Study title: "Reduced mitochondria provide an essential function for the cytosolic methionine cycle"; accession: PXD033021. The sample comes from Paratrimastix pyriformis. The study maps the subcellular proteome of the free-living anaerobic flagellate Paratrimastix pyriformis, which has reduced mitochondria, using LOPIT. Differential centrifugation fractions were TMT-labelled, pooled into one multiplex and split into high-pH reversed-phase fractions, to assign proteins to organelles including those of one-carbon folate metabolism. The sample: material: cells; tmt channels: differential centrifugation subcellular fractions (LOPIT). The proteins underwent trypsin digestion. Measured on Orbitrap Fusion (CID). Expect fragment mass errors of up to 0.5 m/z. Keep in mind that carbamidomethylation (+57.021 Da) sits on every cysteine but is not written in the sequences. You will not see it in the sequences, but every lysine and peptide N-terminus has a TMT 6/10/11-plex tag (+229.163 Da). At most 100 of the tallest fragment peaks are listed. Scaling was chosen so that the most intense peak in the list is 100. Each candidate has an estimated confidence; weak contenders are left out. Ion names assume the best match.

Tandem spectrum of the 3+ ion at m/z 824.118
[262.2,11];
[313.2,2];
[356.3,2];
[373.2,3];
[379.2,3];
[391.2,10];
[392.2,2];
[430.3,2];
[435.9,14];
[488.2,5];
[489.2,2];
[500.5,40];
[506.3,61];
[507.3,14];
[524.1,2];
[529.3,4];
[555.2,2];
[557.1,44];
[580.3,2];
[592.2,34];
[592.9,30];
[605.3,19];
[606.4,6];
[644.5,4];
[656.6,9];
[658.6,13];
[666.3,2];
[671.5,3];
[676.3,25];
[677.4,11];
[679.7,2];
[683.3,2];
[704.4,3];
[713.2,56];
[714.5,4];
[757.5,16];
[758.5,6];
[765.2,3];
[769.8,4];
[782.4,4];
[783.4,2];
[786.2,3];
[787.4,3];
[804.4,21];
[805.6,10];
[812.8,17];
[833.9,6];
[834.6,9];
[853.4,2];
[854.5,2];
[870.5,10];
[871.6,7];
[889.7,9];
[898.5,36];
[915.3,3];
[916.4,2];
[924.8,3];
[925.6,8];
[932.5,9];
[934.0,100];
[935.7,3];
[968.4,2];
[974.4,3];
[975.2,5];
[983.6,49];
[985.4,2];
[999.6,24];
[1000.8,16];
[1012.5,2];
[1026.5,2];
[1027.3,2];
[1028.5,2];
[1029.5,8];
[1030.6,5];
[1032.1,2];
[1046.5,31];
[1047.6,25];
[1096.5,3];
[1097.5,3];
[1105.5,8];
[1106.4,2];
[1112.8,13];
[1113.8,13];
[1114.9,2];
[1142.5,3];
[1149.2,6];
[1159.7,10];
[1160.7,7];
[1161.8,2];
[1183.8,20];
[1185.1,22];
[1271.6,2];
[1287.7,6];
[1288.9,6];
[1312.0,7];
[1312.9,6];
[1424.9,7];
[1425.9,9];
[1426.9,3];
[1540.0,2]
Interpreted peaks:
262.2,y(2)
373.2,y(3)-H2O
391.2,y(3)
392.2,y(3) 13C
430.3,b(2)
435.9,b(6)++
488.2,y(4)-H2O
500.5,b(7)++
506.3,y(4)
507.3,y(4) 13C
529.3,b(3)
557.1,b(8)++
580.3,y(10)++
605.3,y(5)
606.4,y(5) 13C
644.5,y(11)++
656.6,b(10)++
658.6,b(4)
676.3,y(6)
677.4,y(6) 13C
713.2,b(11)++
757.5,b(5)
758.5,b(5) 13C
787.4,y(7)-NH3
804.4,y(7)
805.6,y(7) 13C
870.5,b(6)
898.5,b(14)++
932.5,y(8)
934.0,b(15)++
983.6,b(16)++
999.6,b(7)
1028.5,y(9)-H2O
1029.5,y(9)-NH3
1030.6,y(9)-NH3 13C
1046.5,y(9)
1047.6,y(9) 13C
1105.5,b(18)++
1112.8,b(8)
1159.7,y(10)
1160.7,y(10) 13C
1183.8,b(9)
1287.7,y(11)
1424.9,b(11)
Rank 1: SLVEVLELAQLNQQAVDESR
Estimated confidence: 99%
Other contenders: -
Modifications: only the fixed ones | Calculated mass: 2469.3278 Da | Share of listed intensity explained: 72% | Cleavages seen: 17 of 19 | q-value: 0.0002 | Residues whose order the peaks leave open: S1-L2, S19-R20